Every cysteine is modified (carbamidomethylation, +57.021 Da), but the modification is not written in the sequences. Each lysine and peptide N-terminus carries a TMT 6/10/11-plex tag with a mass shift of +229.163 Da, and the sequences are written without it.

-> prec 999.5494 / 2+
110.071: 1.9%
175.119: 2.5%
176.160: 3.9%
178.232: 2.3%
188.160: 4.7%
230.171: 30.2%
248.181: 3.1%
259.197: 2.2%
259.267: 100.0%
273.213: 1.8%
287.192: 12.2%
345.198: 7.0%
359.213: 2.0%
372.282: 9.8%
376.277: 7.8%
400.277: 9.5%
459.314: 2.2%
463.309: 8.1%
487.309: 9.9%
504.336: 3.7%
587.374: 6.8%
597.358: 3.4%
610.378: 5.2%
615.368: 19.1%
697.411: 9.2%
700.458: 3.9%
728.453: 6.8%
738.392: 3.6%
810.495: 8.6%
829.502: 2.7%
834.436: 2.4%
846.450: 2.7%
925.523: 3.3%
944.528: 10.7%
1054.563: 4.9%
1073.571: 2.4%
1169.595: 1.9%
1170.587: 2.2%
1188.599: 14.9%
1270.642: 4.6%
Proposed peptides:
- GISQITDEDISFSK | high
Chemical formula: C82[13C]8H146N18[15N]2O30; Calculated mass: 1997.0723 Da; Share of listed intensity explained: 59%; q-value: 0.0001; From protein: Homoserine dehydrogenase (hom, P19582); Organism: Bacillus subtilis; Precursor neutral mass: 1997.084 Da
Peaks accounted for: 376.277 -> y1+ | 463.309 -> y2+ | 610.378 -> y3+ | 697.411 -> y4+ | 810.495 -> y5+ | 925.523 -> y6+ | 1054.563 -> y7+ | 1169.595 -> y8+ | 1270.642 -> y9+ | 287.192 -> b1+ | 400.277 -> b2+ | 487.309 -> b3+ | 615.368 -> b4+ | 728.453 -> b5+ | 829.502 -> b6+ | 944.528 -> b7+ | 1073.571 -> b8+ | 1188.599 -> b9+ | 597.358 -> b4-H2O+ | 1170.587 -> b9-H2O+ | 259.197 -> a1+ | 372.282 -> a2+ | 459.314 -> a3+ | 587.374 -> a4+ | 700.458 -> a5+ | 230.171 -> whole tag

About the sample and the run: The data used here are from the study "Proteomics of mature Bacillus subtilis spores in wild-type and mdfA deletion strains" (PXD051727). The sample comes from Bacillus subtilis PY79. The sample: strain: PY79; material: mature spores; extract: high pH reversed-phase peptide fraction; fraction: 3. The enzyme used for digestion was trypsin. Instrument = Orbitrap Fusion.